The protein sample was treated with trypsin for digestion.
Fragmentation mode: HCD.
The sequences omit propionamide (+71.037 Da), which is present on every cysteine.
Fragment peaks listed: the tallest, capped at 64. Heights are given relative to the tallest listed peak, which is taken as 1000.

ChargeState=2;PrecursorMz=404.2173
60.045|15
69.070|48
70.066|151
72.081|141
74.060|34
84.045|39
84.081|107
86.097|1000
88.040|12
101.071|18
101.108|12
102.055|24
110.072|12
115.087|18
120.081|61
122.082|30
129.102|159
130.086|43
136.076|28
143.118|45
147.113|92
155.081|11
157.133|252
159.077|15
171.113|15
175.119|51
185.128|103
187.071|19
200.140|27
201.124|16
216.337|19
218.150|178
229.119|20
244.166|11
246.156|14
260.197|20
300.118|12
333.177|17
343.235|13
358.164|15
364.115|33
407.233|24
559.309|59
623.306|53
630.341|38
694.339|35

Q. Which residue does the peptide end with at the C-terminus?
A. K = lysine.

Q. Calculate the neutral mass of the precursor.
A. Using (m/z − 1.00728) × 2, the mass is 806.420 Da.

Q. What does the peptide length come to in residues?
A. Length: 7 residues.

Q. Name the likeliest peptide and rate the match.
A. IASEM(ox)LK
Match confidence: 0.98

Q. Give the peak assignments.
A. immonium L/I = 86.097, a2 = 157.133, y1-H2O = 129.102, immonium K-NH3 = 84.081, b2 = 185.128, y1 = 147.113, y5-CH4SO = 559.309, y5 = 623.306, y1-NH3 = 130.086, immonium E-H2O = 84.045, y6-CH4SO = 630.341, y6 = 694.339, int SEM(ox) = 364.115, y3 = 407.233, immonium E = 102.055, y2 = 260.197, immonium S = 60.045, int AS = 159.077, y3-CH4SO = 343.235, immonium K = 101.108, a3 = 244.166

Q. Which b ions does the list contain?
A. b2.

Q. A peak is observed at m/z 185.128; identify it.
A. The peak at m/z 185.128 comes from b2, that is, the first 2 residues (IA), charge 1+.